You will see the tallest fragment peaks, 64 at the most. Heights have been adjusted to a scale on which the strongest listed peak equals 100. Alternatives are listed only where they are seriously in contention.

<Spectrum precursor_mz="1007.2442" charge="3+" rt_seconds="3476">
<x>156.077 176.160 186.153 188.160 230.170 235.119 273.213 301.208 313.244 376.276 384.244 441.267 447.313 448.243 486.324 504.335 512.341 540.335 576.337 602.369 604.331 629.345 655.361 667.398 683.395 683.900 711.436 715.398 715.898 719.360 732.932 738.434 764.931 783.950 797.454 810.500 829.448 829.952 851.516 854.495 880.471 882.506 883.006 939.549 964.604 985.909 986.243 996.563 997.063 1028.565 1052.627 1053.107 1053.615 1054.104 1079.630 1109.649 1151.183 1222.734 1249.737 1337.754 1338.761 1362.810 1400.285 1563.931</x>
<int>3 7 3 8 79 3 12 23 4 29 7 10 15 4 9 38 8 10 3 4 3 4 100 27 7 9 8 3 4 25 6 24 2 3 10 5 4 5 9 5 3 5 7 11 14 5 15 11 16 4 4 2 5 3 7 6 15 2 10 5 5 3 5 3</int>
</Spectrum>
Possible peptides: {"(tmt)-AM(ox)GVDPQQK(tmt)VELGIDLLAYGAK(tmt)": "99%"}
Calculated mass: 3018.7032 Da; Error: +2.5 ppm; Matched intensity: 77%; Backbone bonds with an ion: 16 of 21; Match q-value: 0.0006; Taxon: Mus musculus; Order taken from the database: G3-V4, P6-K9, G13-I14
Peak annotations: 376.276 [y1], 447.313 [y2], 504.335 [y3], 667.398 [y4], 738.434 [y5], 851.516 [y6], 964.604 [y7], 1079.630 [y8], 1249.737 [y10], 1362.810 [y11], 1151.183 [y17^2], 301.208 [b1], 448.243 [b2], 604.331 [b4], 719.360 [b5], 715.398 [b9^2], 764.931 [b10^2], 829.448 [b11^2], 1028.565 [b15^2], 486.324 [y3-H2O], 384.244 [b2-CH4SO], 441.267 [b3-CH4SO], 540.335 [b4-CH4SO], 655.361 [b5-CH4SO], 880.471 [b7-CH4SO], 273.213 [a1], 576.337 [a4], 985.909 [precursor-CH4SO^3], 711.436 [internal PQQK(tmt)], 810.500 [internal PQQK(tmt)V], 939.549 [internal PQQK(tmt)VE], 230.170 [whole tag], 715.898 [b9^2 isotope], 829.952 [b11^2 isotope], 986.243 [precursor-CH4SO^3 isotope]

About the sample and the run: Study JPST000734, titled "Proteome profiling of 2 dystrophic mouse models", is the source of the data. organism=Mus musculus. The sample: strain: C57BL/6 background; material: tibialis anterior muscle; health: mixed: healthy and Duchenne muscular dystrophy models; time: 80 weeks of age; multiplexed genotypes: wild type, mdx, mdx52 (3 mice each); fraction: IEF fraction 49. The digesting enzyme was trypsin. Recorded with HCD fragmentation (instrument: Q Exactive).